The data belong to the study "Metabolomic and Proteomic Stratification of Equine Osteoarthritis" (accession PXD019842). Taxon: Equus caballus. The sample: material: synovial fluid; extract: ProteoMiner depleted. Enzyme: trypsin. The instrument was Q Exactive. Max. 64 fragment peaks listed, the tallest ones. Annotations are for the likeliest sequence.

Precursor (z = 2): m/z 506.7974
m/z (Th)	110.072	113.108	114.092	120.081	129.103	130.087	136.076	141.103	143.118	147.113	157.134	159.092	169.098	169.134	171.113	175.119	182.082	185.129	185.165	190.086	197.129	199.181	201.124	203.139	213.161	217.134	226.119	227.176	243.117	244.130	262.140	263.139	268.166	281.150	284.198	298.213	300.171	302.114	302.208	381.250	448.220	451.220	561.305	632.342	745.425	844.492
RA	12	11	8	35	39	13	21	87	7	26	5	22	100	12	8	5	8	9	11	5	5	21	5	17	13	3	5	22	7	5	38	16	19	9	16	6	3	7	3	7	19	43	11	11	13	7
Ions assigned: 169.098 b2, 141.103 a2, 129.103 y1-18, 262.140 y2, 147.113 y1, 159.092 immonium W, 448.220 y3, 268.166 b3, 284.198 internal AVL, 745.425 y6, 130.087 y1-17, 213.161 internal VL, 185.165 internal VL-28, 561.305 y4, 632.342 y5, 185.129 internal LA, 171.113 internal AV, 844.492 y7, 143.118 internal AV-28, 302.114 internal WD, 381.250 b4, 298.213 internal LAL, 157.134 internal LA-28, 244.130 y2-18, 300.171 internal LW
Top candidate: [Delta:H(2)C(2)]-AAVLALWDK, very likely
Calculated monoisotopic mass: 1011.5753 Da; Precursor mass error: +4.9 ppm; Bond coverage: 7 of 8; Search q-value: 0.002; From protein: Hemoglobin subunit beta (HBB, P02062); Position in protein: 9-17; Species: Equus caballus; Measured neutral mass: 1011.580 Da; Order not shown by the fragments: A1-A2